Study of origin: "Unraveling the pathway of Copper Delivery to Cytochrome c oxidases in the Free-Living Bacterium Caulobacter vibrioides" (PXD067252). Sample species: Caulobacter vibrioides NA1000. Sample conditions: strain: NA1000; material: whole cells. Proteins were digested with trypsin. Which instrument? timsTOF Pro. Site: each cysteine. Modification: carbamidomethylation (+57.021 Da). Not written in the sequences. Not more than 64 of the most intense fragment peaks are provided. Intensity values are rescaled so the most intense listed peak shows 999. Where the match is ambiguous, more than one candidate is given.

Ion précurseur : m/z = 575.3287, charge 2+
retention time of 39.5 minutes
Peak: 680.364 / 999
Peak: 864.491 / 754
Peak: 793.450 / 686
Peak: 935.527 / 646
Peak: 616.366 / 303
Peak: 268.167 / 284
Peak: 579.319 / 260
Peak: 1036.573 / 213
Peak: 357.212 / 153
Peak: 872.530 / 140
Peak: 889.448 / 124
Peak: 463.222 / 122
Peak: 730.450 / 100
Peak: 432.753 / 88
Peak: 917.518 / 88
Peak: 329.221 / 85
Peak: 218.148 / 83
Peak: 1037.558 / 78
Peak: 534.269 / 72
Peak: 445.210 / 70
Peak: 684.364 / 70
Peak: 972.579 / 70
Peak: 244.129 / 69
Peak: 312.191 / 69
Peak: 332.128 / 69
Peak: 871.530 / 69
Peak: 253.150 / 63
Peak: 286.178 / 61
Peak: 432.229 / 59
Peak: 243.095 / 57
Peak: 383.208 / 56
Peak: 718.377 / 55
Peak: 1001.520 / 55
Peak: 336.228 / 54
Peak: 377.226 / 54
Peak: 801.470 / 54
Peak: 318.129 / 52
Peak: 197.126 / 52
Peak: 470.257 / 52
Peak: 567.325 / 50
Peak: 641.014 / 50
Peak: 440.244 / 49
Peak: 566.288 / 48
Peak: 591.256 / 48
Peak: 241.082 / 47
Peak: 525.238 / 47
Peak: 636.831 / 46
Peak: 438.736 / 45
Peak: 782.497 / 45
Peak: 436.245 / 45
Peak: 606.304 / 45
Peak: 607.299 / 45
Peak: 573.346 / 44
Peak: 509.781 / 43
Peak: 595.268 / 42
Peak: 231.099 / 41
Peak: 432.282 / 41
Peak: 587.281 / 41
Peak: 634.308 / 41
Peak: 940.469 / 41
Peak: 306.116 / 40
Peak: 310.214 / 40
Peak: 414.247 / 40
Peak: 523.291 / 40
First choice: LTAAITM[Oxidation]TLAK
Est. probability: 99%
Modifications: oxidation on M7
Formula: C50H92N12O16S
Monoisotopic mass: 1148.6475 Da
Precursor error: -4.0 ppm
Explained intensity: 69%
Bonds covered: 8 of 10
Taxon: Caulobacter vibrioides
Measured neutral mass: 1148.643 Da
Termini: one end was not made by the enzyme
Interpreted peaks:
y2: 218.148
y4: 432.282
y5: 579.319
y6: 680.364
y7: 793.450
y8: 864.491
y8^2+: 432.753
y9: 935.527
y10: 1036.573
b3: 286.178
b4: 357.212
b7: 718.377
y6-64: 616.366
y9-64: 871.530
y9-18: 917.518
y10-64: 972.579
y10-18^2+: 509.781
b2-18: 197.126
b3-18: 268.167
a4: 329.221
TAA internal: 244.129
ITM[Oxidation]T internal: 463.222